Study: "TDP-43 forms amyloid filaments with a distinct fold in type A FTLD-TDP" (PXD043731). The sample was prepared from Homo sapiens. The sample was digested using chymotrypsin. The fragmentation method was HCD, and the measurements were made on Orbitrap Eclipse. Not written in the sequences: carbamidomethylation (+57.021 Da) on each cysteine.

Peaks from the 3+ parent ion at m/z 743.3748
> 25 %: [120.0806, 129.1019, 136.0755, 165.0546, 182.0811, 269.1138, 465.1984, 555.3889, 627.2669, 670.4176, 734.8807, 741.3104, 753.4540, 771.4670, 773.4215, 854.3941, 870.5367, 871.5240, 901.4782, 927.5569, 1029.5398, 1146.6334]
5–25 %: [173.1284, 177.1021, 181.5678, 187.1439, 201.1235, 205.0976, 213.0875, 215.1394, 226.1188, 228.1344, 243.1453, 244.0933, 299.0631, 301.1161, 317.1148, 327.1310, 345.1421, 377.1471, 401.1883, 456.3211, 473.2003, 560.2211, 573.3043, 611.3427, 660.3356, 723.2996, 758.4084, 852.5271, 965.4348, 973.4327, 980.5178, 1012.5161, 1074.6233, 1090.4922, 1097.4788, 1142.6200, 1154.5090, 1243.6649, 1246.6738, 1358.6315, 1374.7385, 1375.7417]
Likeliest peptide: KLTIVDTVGFGDQINKDDSY, 99%
Chemical formula: C98H154N24O35; Calculated monoisotopic mass: 2227.1008 Da; Mass error: +0.8 ppm; Explained intensity: 60%; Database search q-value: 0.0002; From protein: Septin-11 (SEPTIN11, Q9NVA2); Position in protein: 95-114; Taxon: Homo sapiens; Neutral mass: 2227.103 Da; Residues the ladder does not order: K1-I4, K16-D18
Assigned peaks: y1 (182.08); y2 (269.11); y5 (627.27); y6 (741.31); y7 (854.39); y9 (1097.48); y10 (1154.51); b4 (456.32); b5 (555.39); b6 (670.42); b7 (771.47); b8 (870.54); b9 (927.56); b10 (1074.62); b12 (1246.67); b13 (1374.74); b18^2+ (980.52); y6-H2O (723.30); y8-NH3 (965.43); b7-H2O (753.45); b8-H2O (852.53); int TV-CO (173.13); int GF-CO (177.10); int LT-CO (187.14); int TV (201.12); int GF (205.10); int LT (215.14); int IN (228.13); int NK (243.15); int DQ (244.09); int GDQ (301.12); int GFGD (377.15); int NKDD (473.20); Imm-F (120.08); Imm-Y (136.08); b13 13C (1375.74)